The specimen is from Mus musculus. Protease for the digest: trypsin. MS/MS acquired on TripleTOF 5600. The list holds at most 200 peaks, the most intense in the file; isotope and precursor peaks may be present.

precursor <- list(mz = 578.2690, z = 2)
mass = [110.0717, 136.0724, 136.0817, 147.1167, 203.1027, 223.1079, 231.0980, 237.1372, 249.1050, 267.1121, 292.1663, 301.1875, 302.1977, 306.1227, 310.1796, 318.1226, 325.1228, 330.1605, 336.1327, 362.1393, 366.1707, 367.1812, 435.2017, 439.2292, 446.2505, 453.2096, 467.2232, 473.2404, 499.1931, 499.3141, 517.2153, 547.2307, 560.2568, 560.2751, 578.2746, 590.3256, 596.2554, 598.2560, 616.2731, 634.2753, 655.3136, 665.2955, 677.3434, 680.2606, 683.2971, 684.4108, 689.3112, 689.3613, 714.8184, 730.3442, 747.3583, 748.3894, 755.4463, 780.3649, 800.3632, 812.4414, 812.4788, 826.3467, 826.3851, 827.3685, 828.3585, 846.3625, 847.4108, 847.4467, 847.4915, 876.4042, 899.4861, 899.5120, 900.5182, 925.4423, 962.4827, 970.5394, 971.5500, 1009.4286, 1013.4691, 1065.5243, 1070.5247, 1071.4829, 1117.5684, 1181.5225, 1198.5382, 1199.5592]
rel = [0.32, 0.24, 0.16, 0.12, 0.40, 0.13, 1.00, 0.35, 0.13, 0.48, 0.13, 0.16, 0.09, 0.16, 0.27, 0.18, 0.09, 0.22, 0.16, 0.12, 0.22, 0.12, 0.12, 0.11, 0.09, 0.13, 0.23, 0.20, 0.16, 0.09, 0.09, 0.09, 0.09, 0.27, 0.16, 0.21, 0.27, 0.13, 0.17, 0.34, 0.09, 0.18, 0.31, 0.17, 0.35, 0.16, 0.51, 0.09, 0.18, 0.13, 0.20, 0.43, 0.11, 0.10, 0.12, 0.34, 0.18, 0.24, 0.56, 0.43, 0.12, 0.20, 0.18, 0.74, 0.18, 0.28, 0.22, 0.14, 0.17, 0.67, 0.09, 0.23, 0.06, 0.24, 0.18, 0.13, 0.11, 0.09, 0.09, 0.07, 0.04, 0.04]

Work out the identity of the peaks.
y2+ = 310.1796, y3+ = 473.2404, y4+ = 560.2751, y5+ = 689.3112, y6+ = 826.3851, y7+ = 925.4423, b2+ = 231.0980, b3+ = 330.1605, b4+ = 467.2232, b6+ = 683.2971, b7+ = 846.3625, b8+ = 1009.4286, y2-H2O+ = 292.1663, b6-H2O+ = 665.2955, b7-H2O+ = 828.3585, a2+ = 203.1027, a4+ = 439.2292, p++ = 578.2746, int(VHES) = 453.2096, imm. H = 110.0717

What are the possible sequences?
TEVHESYYK
Estimated confidence: very strong, 99%